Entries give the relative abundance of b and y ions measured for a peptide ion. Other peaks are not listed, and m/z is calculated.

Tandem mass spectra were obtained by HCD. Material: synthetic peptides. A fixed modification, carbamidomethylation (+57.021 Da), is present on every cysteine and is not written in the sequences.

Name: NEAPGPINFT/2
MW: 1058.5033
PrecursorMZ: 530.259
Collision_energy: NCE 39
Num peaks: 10
120.066 401 y1
244.093 999 b2
267.134 241 y2
315.130 545 b3
469.204 285 b5
566.257 77 b6
648.335 31 y6
679.341 73 b7
745.388 88 y7
793.384 33 b8

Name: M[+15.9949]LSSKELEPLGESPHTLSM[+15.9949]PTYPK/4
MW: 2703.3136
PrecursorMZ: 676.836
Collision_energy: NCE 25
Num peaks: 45
147.113 13 y1
244.166 112 y2
261.127 143 b2
303.168 13 y5++
346.668 13 b6++
348.159 26 b3
403.210 61 b7++
407.229 10 y3
435.191 9 b4
467.731 286 b8++
516.258 147 b9++
551.271 9 b15+++
563.286 9 b5
572.800 35 b10++
584.954 101 b16+++
590.963 999 y16+++
595.797 22 y10++
601.310 24 b11++
605.329 33 y5
633.977 14 y17+++
644.324 43 y11++
671.671 21 y18+++
687.840 47 y12++
692.328 57 b6
752.361 58 y13++
752.365 58 y6
757.384 17 y20+++
766.705 19 b21+++
780.872 443 y14++
786.395 37 y21+++
805.412 131 b7
815.405 396 y22+++
826.403 14 b15++
837.414 168 y15++
839.397 36 y7
853.100 40 y23+++
876.927 38 b16++
885.940 675 y16++
933.469 21 b17++
934.455 316 b8
950.461 38 y17++
952.481 26 y8
1053.529 22 y9
1071.525 13 y19++
1287.640 12 y11

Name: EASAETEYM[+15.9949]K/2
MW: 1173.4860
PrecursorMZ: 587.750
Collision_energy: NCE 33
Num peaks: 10
147.113 316 y1
201.087 513 b2
288.119 255 b3
294.148 384 y2
457.212 540 y3
586.254 271 y4
687.302 999 y5
816.344 755 y6
887.382 318 y7
974.414 561 y8

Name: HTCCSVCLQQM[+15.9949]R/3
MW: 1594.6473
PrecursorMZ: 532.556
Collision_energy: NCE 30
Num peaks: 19
175.119 134 y1
239.114 102 b2
289.639 36 y4++
322.154 88 y2
323.607 94 b5++
346.181 38 y5++
373.141 48 b6++
399.145 108 b3
426.197 178 y6++
450.213 355 y3
559.175 187 b4
578.271 792 y4
646.207 596 b5
691.356 568 y5
745.276 592 b6
851.386 999 y6
905.306 370 b7
950.455 32 y7
1018.390 69 b8

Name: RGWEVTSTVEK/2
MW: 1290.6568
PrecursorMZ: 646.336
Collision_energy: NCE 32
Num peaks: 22
147.113 980 y1
276.155 864 y2
314.664 71 b5++
365.188 299 b6++
375.224 328 y3
400.209 70 b3
459.227 10 b8++
476.271 95 y4
508.762 15 b9++
529.252 280 b4
563.304 116 y5
628.320 502 b5
664.351 103 y6
729.368 307 b6
763.420 63 y7
816.400 256 b7
892.462 18 y8
917.448 999 b8
1016.516 993 b9
1078.542 13 y9
1135.563 57 y10
1145.559 942 b10

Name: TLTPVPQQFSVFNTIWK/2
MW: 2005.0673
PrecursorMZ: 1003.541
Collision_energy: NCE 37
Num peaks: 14
147.113 260 y1
215.139 999 b2
316.187 247 b3
333.192 835 y2
446.276 87 y3
547.324 224 y4
661.367 215 y5
747.891 216 y12++
808.435 397 y6
907.504 74 y7
994.536 317 y8
1141.604 225 y9
1269.663 214 y10
1494.774 421 y12

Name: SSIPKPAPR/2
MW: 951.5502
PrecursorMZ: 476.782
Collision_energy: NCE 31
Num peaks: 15
175.071 66 b2
175.119 11 y1
220.634 10 y4++
272.172 18 y2
284.682 24 y5++
288.155 10 b3
333.208 319 y6++
343.209 9 y3
385.208 2 b4
389.750 53 y7++
433.266 10 y8++
440.262 675 y4
568.357 66 y5
665.409 999 y6
778.493 23 y7

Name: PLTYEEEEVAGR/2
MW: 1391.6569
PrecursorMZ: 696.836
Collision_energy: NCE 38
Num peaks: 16
175.119 316 y1
211.144 884 b2
232.140 112 y2
303.178 204 y3
312.192 366 b3
402.246 288 y4
475.255 34 b4
531.289 289 y5
604.298 43 b5
660.331 356 y6
789.374 528 y7
862.383 22 b7
918.416 555 y8
1081.480 561 y9
1182.527 999 y10
1295.611 288 y11

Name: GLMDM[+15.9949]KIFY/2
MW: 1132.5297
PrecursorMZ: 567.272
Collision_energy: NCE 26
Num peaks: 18
171.113 266 b2
182.081 869 y1
302.153 59 b3
329.150 839 y2
403.201 44 b7++
417.180 45 b4
442.234 13 y3
476.735 101 b8++
482.219 756 y7++
538.761 49 y8++
564.216 56 b5
570.329 77 y4
692.311 124 b6
717.364 158 y5
805.395 999 b7
832.391 545 y6
952.463 596 b8
963.431 532 y7

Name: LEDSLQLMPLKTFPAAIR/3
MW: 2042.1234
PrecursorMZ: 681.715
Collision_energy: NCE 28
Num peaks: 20
175.119 144 y1
243.134 639 b2
264.169 77 y5++
358.161 75 b3
445.193 92 b4
452.274 57 y8++
527.330 254 y5
557.343 241 y10++
622.863 173 y11++
674.398 105 y6
679.405 104 y12++
743.434 204 y13++
775.446 213 y7
799.420 68 b7
799.976 121 y14++
843.492 200 y15++
901.006 999 y16++
965.527 337 y17++
1113.678 389 y10
1244.718 77 y11